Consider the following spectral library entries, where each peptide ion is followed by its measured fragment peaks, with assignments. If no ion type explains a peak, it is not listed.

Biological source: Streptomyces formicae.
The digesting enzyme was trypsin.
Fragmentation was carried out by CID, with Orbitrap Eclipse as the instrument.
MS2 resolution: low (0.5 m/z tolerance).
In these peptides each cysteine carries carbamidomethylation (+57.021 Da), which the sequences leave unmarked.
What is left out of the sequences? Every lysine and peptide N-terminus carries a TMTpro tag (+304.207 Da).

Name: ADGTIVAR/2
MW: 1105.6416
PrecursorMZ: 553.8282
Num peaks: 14
175.05 6 y1
328.16 6 y3-NH3
491.24 89 b2
492.09 5 b2 13C
544.92 68 precursor-H2O++
548.28 6 b3
616.40 100 y6
617.37 8 y6 13C
649.36 10 b4
731.41 11 y7
762.41 32 b5
861.48 25 b6
932.52 37 b7
933.58 4 b7 13C
How sure: 99%

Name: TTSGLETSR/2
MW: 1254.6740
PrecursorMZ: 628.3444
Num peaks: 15
363.19 28 y3
406.22 11 b1
507.32 8 b2
587.27 58 y5-H2O
594.31 8 b3
619.36 100 precursor-H2O++
651.32 7 b4
749.25 46 y7
764.43 16 b5
850.42 24 y8
893.47 57 b6
894.45 5 b6 13C
994.55 13 b7
1081.51 15 b8
1082.64 4 b8 13C
How sure: 99%

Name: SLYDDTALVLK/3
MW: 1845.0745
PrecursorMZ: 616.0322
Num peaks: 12
451.33 100 y1
452.31 26 y1 13C
535.72 15 b7++
564.39 70 y2
565.32 20 y2 13C
581.16 8 y8-H2O++ or y8-NH3++
592.78 42 b8++
642.33 97 b9++
663.45 10 y3
671.14 23 y9++
698.86 68 b10++
1070.55 4 b7
How sure: 99%